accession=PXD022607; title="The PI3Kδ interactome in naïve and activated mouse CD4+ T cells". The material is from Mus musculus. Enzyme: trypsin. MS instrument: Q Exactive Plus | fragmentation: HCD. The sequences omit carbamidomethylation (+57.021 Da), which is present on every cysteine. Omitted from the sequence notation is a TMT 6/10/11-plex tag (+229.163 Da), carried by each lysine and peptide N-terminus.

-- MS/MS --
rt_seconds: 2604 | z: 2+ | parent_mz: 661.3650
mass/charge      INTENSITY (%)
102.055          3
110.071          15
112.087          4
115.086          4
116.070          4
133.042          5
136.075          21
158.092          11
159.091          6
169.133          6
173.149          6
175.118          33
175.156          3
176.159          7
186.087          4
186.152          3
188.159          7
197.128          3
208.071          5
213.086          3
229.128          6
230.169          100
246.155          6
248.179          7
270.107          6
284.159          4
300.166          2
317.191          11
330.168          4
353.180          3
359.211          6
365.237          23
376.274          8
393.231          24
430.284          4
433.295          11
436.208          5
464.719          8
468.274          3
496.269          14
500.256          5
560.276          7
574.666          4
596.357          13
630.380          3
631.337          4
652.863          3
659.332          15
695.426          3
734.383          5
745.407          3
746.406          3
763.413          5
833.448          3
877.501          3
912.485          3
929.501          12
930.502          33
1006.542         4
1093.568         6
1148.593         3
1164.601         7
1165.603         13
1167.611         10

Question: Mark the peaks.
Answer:
whole tag 230.169
y1 175.118
b1 393.231
a1 365.237
imm. Y 136.075
y9 929.501
y3 317.191
y1-NH3 158.092
y2-NH3 229.128
y2 246.155
b5 763.413
internal PVS 284.159
imm. R-NH3 112.087
imm. E 102.055
b5-H2O 745.407
y3-NH3 300.166

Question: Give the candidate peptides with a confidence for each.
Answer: YPVSSIEAAR
How sure: 99%
Competing matches: none in contention

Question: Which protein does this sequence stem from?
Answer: Lamina-associated polypeptide 2, isoforms alpha/zeta (Tmpo, Q61033), residues 519 to 528.

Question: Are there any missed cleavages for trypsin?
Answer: It has none.

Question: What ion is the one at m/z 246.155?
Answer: m/z 246.155 is assigned as y2, that is, the last 2 residues (AR), charge 1+.